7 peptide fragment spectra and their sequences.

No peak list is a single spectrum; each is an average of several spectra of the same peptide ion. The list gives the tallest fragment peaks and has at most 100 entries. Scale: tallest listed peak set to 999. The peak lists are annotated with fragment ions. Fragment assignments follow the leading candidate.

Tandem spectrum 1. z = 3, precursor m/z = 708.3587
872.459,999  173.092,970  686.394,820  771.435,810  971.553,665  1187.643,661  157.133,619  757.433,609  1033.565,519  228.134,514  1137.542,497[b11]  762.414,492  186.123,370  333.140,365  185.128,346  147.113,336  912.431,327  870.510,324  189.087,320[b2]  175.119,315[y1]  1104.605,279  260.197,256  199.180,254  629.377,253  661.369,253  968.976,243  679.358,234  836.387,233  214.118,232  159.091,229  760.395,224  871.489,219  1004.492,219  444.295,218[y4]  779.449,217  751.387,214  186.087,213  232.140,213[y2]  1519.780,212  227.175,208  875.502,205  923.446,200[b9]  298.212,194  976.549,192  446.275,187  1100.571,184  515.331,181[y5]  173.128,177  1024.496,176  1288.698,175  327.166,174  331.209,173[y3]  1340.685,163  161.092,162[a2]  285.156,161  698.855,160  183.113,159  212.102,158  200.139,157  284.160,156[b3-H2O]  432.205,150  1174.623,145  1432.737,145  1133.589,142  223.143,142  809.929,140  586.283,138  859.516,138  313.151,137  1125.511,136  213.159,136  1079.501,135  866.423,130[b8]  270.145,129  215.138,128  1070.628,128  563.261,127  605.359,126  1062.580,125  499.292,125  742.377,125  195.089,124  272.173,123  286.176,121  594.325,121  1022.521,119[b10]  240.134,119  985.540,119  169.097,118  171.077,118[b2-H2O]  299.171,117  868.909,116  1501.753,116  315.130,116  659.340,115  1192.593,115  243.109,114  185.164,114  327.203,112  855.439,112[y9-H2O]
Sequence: TSLSYKDAGVDIDAGN(+0.98)ALVGR
Estimated confidence: 0.90
Modified residues: deamidation on N16
Molecular formula: C90H147N25O34
Intensity explained: 12%
From protein: Phosphoribosylformylglycinamidine cyclo-ligase (purM, P08178)

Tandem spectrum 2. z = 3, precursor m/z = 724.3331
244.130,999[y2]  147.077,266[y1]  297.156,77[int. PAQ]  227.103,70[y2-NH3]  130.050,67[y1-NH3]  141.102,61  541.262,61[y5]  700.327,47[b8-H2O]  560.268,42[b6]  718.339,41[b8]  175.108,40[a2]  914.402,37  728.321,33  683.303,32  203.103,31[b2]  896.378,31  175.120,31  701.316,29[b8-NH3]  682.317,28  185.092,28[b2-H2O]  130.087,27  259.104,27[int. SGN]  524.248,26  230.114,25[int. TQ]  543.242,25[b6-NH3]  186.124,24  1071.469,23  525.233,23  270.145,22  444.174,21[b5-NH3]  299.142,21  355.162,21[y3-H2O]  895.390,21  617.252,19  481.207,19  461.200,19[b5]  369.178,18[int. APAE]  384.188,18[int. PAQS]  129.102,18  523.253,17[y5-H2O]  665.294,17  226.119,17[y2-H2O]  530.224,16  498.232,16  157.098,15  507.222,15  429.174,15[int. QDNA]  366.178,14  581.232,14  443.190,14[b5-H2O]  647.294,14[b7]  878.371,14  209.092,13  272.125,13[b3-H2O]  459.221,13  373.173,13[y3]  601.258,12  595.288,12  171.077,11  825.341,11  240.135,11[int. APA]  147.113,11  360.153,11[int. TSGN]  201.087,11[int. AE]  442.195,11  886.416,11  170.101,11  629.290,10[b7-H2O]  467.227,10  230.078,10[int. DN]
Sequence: TTSGNVSAPAQSTQDNAPAEPQ
Estimated confidence: 0.90
Modified residues: none
Molecular formula: C87H139N27O38
Intensity explained: 74%

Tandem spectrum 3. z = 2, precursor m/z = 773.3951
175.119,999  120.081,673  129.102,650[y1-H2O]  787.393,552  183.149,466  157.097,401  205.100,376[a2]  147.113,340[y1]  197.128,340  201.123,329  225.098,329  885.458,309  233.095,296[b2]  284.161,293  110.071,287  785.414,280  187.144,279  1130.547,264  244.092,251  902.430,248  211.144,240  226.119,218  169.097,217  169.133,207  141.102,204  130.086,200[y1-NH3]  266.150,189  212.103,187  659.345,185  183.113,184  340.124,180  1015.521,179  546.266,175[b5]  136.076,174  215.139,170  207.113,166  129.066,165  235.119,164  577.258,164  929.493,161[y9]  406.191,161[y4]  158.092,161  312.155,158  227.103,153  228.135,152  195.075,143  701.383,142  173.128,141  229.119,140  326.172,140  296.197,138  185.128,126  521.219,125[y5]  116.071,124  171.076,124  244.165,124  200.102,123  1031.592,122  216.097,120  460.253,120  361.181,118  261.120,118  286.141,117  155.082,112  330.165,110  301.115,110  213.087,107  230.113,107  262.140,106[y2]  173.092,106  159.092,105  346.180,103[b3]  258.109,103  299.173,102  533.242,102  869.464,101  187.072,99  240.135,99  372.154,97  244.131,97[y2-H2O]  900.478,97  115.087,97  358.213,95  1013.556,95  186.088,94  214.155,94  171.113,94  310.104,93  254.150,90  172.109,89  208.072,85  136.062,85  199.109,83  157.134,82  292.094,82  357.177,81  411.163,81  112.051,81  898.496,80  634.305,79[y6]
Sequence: TMLAEAPVVIDGSDK
Estimated confidence: 0.90
Modified residues: none
Molecular formula: C66H112N16O24S
Intensity explained: 16%

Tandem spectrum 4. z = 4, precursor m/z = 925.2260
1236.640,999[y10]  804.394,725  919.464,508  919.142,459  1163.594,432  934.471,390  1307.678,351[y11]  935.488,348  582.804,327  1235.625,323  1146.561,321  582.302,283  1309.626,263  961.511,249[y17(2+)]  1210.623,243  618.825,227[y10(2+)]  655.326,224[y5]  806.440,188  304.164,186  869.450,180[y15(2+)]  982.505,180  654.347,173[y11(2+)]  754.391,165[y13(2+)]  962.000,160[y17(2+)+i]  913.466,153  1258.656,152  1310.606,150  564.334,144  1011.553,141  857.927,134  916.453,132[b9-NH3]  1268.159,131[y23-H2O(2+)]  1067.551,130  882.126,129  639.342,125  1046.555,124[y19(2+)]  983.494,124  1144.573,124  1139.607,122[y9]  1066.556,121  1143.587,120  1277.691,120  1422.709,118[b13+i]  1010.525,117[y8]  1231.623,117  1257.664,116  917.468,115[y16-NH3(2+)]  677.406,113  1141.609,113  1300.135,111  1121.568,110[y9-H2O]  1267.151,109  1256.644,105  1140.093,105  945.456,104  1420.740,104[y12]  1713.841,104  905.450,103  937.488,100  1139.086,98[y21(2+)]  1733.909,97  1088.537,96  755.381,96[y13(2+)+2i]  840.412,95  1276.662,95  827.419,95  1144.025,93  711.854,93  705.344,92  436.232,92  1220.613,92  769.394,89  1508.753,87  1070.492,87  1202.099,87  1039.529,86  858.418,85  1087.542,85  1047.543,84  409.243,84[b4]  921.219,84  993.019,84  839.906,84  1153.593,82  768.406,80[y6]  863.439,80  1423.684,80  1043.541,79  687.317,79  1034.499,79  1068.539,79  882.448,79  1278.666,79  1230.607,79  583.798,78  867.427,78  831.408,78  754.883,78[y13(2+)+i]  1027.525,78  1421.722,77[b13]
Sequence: TPPLGPQNQPDYLNAAVALETSLAPEELLNHTQR
Estimated confidence: 0.90
Modified residues: none
Molecular formula: C162H257N45O54
Intensity explained: 28%

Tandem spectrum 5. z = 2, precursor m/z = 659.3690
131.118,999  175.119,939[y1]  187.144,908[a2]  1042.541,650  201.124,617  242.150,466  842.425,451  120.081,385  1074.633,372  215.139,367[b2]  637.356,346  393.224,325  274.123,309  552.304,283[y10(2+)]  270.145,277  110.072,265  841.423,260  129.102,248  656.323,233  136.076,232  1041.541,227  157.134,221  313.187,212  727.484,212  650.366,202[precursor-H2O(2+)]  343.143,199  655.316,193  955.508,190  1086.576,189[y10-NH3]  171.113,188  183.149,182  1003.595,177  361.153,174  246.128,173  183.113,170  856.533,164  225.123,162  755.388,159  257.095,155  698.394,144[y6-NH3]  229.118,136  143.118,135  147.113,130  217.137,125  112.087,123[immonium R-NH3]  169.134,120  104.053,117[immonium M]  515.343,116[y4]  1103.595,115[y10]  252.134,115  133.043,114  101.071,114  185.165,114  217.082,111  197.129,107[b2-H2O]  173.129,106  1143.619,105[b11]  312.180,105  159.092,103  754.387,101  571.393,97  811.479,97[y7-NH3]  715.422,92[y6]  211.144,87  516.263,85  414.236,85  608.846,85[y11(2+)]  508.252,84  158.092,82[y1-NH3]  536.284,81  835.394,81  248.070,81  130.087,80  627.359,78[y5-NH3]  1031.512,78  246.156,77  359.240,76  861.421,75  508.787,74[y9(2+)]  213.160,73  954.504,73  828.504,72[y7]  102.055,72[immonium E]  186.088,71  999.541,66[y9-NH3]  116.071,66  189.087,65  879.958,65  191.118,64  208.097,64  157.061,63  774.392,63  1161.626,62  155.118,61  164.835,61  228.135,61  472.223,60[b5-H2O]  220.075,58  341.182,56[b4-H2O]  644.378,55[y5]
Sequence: TLSGMLAEAIRR
Estimated confidence: 0.99
Modified residues: none
Molecular formula: C55H100N18O17S
Intensity explained: 26%
From protein: Ribose-phosphate pyrophosphokinase (prs, P0A717)

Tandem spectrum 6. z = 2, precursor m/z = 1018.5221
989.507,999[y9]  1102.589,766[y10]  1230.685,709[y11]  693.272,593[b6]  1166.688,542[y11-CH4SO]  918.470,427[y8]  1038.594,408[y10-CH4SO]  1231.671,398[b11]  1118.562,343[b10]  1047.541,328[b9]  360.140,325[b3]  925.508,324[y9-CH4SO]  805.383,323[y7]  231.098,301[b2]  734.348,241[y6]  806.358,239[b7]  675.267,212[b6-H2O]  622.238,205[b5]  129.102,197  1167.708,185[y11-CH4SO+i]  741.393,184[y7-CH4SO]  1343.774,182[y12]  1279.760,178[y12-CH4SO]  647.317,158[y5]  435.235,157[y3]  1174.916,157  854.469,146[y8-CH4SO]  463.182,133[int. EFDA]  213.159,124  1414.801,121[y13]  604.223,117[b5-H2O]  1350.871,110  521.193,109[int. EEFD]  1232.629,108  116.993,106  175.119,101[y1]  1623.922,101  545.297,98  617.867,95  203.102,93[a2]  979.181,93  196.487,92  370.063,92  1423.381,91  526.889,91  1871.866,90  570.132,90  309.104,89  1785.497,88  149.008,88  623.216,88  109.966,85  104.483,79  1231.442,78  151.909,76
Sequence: TEEFDAIKIALASPDM(+15.99)IR
Estimated confidence: 0.99
Modified residues: oxidation on M16
Molecular formula: C89H146N22O30S
Intensity explained: 80%
From protein: DNA-directed RNA polymerase subunit beta' (rpoC, P0A8T7)

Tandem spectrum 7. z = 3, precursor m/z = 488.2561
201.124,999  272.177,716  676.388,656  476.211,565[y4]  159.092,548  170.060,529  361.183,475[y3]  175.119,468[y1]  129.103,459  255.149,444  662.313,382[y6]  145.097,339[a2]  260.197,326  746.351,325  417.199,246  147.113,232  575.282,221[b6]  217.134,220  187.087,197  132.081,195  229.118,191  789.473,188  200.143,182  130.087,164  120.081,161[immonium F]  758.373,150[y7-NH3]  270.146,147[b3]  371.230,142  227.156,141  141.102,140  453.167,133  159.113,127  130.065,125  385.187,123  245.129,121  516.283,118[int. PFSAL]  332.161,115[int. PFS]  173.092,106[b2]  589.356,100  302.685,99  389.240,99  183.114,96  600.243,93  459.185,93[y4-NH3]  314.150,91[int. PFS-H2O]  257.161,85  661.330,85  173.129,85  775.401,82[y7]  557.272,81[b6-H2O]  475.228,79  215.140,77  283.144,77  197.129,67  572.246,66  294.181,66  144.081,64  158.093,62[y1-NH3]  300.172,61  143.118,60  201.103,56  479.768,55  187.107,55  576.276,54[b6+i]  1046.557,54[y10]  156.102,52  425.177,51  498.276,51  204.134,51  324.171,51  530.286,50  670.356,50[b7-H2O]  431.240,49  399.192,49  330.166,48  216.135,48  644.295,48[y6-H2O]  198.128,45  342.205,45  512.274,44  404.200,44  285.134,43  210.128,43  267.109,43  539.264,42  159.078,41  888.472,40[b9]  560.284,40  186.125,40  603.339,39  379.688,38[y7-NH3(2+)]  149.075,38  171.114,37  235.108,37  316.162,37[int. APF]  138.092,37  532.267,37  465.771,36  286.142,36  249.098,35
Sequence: TAPFSALLSVN(+0.98)GER
Estimated confidence: 0.99
Modified residues: deamidation on N11
Molecular formula: C64H103N17O22
Intensity explained: 27%
From protein: Uncharacterized protein YfdQ (yfdQ, P76513)

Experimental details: Derived from Escherichia coli. Fragmentation: HCD.